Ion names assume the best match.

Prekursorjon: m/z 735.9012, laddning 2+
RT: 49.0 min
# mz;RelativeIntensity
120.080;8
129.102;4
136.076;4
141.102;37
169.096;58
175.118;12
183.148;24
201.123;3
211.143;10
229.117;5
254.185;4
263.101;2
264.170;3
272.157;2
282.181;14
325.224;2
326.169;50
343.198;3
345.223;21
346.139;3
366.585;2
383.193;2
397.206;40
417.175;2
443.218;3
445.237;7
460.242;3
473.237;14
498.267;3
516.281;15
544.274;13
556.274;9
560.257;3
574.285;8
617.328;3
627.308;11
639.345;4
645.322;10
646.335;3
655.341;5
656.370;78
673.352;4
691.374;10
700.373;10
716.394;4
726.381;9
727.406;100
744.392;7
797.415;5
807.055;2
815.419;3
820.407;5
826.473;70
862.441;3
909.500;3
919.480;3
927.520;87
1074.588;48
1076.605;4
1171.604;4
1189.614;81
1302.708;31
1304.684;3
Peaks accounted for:
  175.118 y1
  345.223 y3
  656.370 y6
  727.406 y7
  826.473 y8
  927.520 y9
  1074.588 y10
  1189.614 y11
  1302.708 y12
  700.373 y13^2
  169.096 b2
  282.181 b3
  397.206 b4
  544.274 b5
  645.322 b6
  744.392 b7
  815.419 b8
  443.218 y4-NH3
  639.345 y6-NH3
  1171.604 y11-H2O
  691.374 y13-H2O^2
  264.170 b3-H2O
  627.308 b6-H2O
  726.381 b7-H2O
  797.415 b8-H2O
  141.102 a2
  254.185 a3
  516.281 a5
  617.328 a6
  716.394 a7
  183.148 int(PI-CO)
  201.123 int(TV)
  211.143 int(PI)
  229.117 int(ID)
  263.101 int(DF)
  272.157 int(TVA)
  326.169 int(PID)
  383.193 int(APVD)
  473.237 int(PIDF)
  574.285 int(PIDFT)
  673.352 int(PIDFTV)
  120.080 imm F
Ranking:
* APIDFTVAPVDAVR 99%
Theoretical neutral mass: 1469.7878 Da | Share of listed intensity explained: 93% | Backbone bonds with an ion: 10 of 13 | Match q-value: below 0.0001 | Organism: Caenorhabditis elegans | Neutral mass: 1469.788 Da

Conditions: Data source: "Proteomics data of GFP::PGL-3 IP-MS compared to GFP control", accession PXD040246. The sample was taken from Caenorhabditis elegans. Experimental condition: material: embryos; treatment: heat stress (26 °C); extract: GFP-Trap immunoprecipitation. Protease used: trypsin. Instrument: Orbitrap Exploris 480; fragmentation: HCD.